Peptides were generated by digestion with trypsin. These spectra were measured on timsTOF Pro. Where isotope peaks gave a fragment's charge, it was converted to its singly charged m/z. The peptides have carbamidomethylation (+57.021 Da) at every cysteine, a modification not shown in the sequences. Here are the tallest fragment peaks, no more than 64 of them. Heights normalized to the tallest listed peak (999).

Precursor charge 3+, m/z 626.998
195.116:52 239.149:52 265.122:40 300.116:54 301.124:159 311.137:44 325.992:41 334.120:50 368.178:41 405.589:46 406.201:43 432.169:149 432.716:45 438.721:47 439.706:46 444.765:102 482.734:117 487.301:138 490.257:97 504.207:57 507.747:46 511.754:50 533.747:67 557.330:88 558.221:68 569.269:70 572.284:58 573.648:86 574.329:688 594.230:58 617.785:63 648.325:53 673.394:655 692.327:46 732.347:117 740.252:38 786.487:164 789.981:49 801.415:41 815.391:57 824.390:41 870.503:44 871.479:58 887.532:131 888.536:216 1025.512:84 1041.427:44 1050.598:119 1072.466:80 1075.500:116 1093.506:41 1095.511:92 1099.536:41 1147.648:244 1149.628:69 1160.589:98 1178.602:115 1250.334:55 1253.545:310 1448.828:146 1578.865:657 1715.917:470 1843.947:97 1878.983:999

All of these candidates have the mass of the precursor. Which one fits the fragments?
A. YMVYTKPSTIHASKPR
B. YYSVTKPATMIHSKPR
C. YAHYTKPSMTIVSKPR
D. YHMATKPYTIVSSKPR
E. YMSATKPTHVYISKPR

YHMATKPYTIVSSKPR, option D. In terms of matched b and y ions, the counts are 2 for A, 2 for B, 2 for C, 13 for D and 2 for E.

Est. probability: 99%
Ions assigned:
b2 301.124
b7-H2O 2+ 406.201
b3 432.169
y4 487.301
y5 574.329
y6 673.394
b6 732.347
y7 786.487
y8-NH3 870.503
y8 887.532
y9 1050.598
b9-H2O 1075.500
b9 1093.506
y10 1147.648
y14 1578.865
y15 1715.917
p 1878.983